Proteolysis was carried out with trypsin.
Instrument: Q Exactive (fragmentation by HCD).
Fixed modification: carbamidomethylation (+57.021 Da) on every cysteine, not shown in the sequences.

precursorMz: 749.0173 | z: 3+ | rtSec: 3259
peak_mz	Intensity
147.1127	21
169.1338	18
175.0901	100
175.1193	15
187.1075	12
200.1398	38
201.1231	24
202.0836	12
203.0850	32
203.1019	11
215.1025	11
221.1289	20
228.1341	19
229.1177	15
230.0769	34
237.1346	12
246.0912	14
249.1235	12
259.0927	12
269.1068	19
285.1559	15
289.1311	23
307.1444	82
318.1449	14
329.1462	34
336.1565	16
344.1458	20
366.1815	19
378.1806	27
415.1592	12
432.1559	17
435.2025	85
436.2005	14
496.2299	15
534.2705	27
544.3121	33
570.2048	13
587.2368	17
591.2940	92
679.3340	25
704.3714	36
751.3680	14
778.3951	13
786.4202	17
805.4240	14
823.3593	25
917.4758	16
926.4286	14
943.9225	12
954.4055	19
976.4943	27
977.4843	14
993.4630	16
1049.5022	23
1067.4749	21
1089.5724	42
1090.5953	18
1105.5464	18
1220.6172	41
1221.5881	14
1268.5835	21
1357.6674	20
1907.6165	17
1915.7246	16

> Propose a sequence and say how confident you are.
AMNDVEEVHMLGNTLGVGACK
Conf.: high, 99%

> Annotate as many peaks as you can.
147.11 = y1 | 175.09 = a2 | 187.11 = int. DV-CO | 201.12 = int. VE-CO | 202.08 = int. ND-CO | 203.09 = b2 | 215.10 = int. DV | 228.13 = int. VGA | 229.12 = int. VE | 230.08 = int. ND | 237.13 = int. VH | 246.09 = int. MN | 259.09 = int. EE | 269.11 = int. HM | 285.16 = int. LGN | 289.13 = a3 | 307.14 = y2 | 329.15 = int. NDV | 344.15 = int. DVE | 378.18 = y3 | 432.16 = b4 | 435.20 = y4 | 534.27 = y5 | 591.29 = y6 | 679.33 = y13++ | 704.37 = y7 | 805.42 = y8 | 976.49 = y10 | 1089.57 = y11 | 1220.62 = y12 | 1357.67 = y13

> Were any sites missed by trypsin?
No, none.

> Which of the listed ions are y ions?
y1, y2, y3, y4, y5, y6, y7, y8, y10, y11, y12 and y13.